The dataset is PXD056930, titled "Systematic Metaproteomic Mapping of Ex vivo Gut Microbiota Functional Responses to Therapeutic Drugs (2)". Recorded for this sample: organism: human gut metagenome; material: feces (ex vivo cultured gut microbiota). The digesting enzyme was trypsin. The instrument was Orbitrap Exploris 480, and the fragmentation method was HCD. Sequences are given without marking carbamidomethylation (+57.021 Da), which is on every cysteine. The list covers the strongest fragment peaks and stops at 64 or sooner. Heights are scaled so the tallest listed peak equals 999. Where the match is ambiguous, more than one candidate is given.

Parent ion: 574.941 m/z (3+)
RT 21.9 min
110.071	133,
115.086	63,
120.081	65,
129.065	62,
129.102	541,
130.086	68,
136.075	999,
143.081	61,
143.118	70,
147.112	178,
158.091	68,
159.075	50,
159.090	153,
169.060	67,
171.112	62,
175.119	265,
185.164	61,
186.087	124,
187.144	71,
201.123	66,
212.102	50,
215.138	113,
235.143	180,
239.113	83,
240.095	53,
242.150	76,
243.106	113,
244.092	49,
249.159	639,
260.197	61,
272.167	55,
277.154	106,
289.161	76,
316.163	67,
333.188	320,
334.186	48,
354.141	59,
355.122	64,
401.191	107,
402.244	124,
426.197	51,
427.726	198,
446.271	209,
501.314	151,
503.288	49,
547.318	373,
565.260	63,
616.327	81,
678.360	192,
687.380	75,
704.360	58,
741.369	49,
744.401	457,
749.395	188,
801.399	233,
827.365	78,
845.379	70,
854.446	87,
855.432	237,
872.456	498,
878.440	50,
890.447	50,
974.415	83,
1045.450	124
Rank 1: YVTHDQTEAMTLGTR
Assignment confidence: firm
Modified residues: none
Molecular formula: C72H115N21O26S
Calculated monoisotopic mass: 1721.8043 Da
Intensity explained: 37%
Backbone bonds with an ion: 7 of 14
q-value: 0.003
Neutral mass: 1721.801 Da
Cleavage: one end was not made by the enzyme
Stretches of unproven order: Y1-T7, G13-T14
Peak identities: 175.119 y1, 333.188 y3, 446.271 y4, 547.318 y5, 678.360 y6, 749.395 y7, 878.440 y8, 845.379 b7, 974.415 b8, 1045.450 b9, 158.091 y1-NH3, 316.163 y3-NH3, 827.365 b7-H2O, 235.143 a2, 354.141 int(THD), 110.071 immonium H, 136.075 immonium Y